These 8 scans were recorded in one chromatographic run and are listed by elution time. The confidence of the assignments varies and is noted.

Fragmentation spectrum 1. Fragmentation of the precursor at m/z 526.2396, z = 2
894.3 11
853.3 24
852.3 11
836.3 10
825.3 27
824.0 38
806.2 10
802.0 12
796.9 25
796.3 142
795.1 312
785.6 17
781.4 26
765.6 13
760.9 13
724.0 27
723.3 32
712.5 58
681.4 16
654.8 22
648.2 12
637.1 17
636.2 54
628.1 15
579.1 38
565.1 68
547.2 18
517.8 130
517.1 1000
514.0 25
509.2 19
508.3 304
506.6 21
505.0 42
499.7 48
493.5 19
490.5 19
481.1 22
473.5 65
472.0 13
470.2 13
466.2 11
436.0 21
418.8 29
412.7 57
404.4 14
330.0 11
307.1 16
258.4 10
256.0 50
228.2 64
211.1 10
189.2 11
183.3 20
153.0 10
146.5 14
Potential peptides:
1) QVTSAEEC[Carbamidomethyl]K (confidence 90%)
Calculated monoisotopic mass: 1050.4652 Da; Source protein: Transportin-3 (TNPO3, Q9Y5L0); Species: Homo sapiens; Observed mass: 1050.465 Da
Fragment assignments: 228.2 b2, 412.7 y7++, 436.0 y3, 517.1 prec-H2O++, 565.1 y4, 636.2 y5, 637.1 y5 M+1, 723.3 y6

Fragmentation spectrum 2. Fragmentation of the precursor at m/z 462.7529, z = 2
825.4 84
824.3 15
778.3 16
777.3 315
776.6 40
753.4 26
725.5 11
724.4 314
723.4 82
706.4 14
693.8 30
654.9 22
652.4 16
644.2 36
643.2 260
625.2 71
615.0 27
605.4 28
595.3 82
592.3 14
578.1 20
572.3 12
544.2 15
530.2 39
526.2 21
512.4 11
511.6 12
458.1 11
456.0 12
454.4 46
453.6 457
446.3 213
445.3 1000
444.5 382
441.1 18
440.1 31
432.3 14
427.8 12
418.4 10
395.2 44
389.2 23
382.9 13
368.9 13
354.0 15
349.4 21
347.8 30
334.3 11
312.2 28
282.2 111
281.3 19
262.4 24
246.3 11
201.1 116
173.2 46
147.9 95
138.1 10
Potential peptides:
1) VTM[Oxidation]PVAYK (confidence 50%)
Observed mass: 923.491 Da
Fragment assignments: 173.2 a2, 201.1 b2, 445.3 b4, 446.3 b4 M+1, 453.6 prec-H2O++, 724.4 y6, 725.5 y6 M+1, 825.4 y7

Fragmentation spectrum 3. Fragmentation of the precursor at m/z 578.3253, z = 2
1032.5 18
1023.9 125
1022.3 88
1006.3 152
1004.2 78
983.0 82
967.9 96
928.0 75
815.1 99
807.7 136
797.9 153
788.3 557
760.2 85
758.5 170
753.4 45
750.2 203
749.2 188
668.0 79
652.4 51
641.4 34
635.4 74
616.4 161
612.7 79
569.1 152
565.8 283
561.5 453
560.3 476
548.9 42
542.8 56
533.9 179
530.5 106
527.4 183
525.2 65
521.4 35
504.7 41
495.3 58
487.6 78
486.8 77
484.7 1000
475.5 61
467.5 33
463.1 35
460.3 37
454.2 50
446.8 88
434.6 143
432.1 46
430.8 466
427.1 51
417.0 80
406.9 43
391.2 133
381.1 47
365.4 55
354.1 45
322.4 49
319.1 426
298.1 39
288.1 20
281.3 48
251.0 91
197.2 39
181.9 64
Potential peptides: none found
Observed mass: 1154.636 Da

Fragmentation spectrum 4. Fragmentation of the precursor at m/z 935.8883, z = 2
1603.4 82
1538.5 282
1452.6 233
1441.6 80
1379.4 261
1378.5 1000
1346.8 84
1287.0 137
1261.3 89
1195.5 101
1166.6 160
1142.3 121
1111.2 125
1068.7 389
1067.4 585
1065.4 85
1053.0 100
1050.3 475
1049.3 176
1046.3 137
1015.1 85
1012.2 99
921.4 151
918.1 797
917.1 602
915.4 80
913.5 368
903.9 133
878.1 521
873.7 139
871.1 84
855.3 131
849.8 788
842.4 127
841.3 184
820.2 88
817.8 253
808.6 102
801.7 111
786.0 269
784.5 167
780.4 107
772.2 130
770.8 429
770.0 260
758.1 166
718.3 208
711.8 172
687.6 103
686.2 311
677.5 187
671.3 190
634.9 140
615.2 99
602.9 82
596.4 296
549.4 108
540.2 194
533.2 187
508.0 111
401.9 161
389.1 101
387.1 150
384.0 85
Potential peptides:
1) ATC[Carbamidomethyl]C[Carbamidomethyl]PDVQPEEAEDHL (confidence 99%)
Calculated monoisotopic mass: 1869.7509 Da; Source protein: GEM-interacting protein (GMIP, Q9P107); Species: Homo sapiens; Observed mass: 1869.762 Da
Fragment assignments: 384.0 y3, 770.0 y13++, 786.0 b7-H2O, 849.8 y14++, 1012.2 b9-NH3, 1049.3 y9-H2O, 1050.3 y9-NH3, 1067.4 y9, 1166.6 y10, 1378.5 y12, 1379.4 y12 M+1, 1538.5 y13

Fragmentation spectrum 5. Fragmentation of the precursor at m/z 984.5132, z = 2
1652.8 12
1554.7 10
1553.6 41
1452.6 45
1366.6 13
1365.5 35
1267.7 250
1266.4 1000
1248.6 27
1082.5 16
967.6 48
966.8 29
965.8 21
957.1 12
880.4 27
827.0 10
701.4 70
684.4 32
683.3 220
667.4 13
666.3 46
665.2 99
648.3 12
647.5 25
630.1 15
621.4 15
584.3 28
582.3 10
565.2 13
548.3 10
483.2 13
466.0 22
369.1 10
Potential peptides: no confident match
Observed mass: 1967.012 Da

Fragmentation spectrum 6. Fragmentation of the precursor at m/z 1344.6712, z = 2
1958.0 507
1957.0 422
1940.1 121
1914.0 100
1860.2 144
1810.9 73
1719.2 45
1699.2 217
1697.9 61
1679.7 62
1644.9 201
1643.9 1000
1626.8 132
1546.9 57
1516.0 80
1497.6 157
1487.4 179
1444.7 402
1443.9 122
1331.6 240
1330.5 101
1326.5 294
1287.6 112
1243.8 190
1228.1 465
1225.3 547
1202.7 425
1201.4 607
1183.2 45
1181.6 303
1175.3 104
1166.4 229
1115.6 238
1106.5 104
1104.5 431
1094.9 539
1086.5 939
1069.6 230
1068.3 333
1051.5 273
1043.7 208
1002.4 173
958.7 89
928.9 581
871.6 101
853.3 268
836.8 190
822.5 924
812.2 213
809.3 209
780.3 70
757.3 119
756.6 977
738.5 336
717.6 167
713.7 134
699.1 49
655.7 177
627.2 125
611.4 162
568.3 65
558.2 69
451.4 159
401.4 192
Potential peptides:
1) [Gln->pyro-Glu]-QQIESYPTDSILEDQSDQRVIIK (confidence 99%)
Calculated monoisotopic mass: 2687.3290 Da; Source protein: SWI/SNF-related matrix-associated actin-dependent regulator of chromatin subfamily B member 1 (SMARCB1, Q12824); Species: Homo sapiens; Observed mass: 2687.328 Da
Fragment assignments: 611.4 y5-NH3, 738.5 y6-H2O, 756.6 y6, 812.2 b7-NH3, 822.5 y14++, 853.3 y7-H2O, 871.6 y7, 958.7 y8, 1051.5 y18-H2O++, 1069.6 y9-NH3, 1086.5 y9, 1104.5 y19++ or a10, 1201.4 y10, 1225.3 y21++, 1330.5 y11, 1443.9 y12, 1487.4 b13, 1626.8 y14-NH3, 1643.9 y14, 1644.9 y14 M+1, 1957.0 y17, 1958.0 y17 M+1

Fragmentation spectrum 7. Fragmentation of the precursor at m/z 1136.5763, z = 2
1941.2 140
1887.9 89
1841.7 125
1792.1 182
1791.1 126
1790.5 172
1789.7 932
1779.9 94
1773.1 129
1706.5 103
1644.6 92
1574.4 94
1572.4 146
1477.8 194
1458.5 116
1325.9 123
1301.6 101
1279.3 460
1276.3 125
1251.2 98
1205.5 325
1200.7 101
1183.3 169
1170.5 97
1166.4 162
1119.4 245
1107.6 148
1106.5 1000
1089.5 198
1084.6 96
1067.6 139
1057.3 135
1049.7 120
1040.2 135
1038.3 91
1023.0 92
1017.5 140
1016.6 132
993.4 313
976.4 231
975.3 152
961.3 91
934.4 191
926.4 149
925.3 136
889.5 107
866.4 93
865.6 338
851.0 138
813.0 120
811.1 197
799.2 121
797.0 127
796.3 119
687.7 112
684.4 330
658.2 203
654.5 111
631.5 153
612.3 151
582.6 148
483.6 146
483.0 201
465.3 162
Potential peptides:
1) [Gln->pyro-Glu]-QQKDPSEEAAVLQYASLVGQK (confidence 99%)
Calculated monoisotopic mass: 2271.1383 Da; Source protein: Arginyl-tRNA--protein transferase 1 (ATE1, O95260); Species: Homo sapiens; Observed mass: 2271.138 Da
Fragment assignments: 483.0 b4, 796.3 b7, 865.6 y8, 925.3 b8, 975.3 y9-H2O, 976.4 y9-NH3, 993.4 y9, 1089.5 y10-NH3, 1106.5 y10, 1107.6 y10 M+1, 1166.4 b11, 1205.5 y11, 1279.3 b12, 1789.7 y17, 1841.7 b17, 1887.9 y18-NH3

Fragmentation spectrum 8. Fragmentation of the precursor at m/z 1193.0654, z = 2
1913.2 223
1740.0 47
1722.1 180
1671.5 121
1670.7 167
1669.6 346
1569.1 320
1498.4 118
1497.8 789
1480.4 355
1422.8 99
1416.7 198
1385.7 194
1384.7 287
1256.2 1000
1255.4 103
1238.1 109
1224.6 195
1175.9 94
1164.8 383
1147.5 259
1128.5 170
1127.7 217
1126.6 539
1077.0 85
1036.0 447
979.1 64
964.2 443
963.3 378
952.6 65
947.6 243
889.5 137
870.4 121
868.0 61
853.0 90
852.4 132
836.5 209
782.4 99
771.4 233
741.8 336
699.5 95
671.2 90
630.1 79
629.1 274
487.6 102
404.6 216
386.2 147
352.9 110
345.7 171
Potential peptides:
1) [Gln->pyro-Glu]-QLQEFSTAIEEYNC[Carbamidomethyl]ALTEKK (confidence 99%)
Calculated monoisotopic mass: 2384.1206 Da; Source protein: Centromere/kinetochore protein zw10 homolog (ZW10, O43264); Species: Homo sapiens; Observed mass: 2384.116 Da
Fragment assignments: 386.2 y3-H2O, 404.6 y3, 629.1 b5, 630.1 b5 M+1, 699.5 b6-NH3, 870.4 b8-H2O, 952.6 y16++, 963.3 y8, 1126.6 y9, 1127.7 y9 M+1, 1255.4 y10, 1384.7 y11, 1385.7 y11 M+1, 1422.8 b12, 1497.8 y12, 1569.1 y13, 1669.6 y14, 1670.7 y14 M+1, 1740.0 y15-NH3

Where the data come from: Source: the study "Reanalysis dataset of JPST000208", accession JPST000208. Derived from Homo sapiens. Experimental condition: material: cultured cells; health: colorectal cancer; mixed cell lines: SW480 (non-metastatic) and SW620 (metastatic). Protein digestion was performed with trypsin. Acquisition was done on LTQ Orbitrap Velos. The fragment scans are low resolution (about ±0.5 m/z).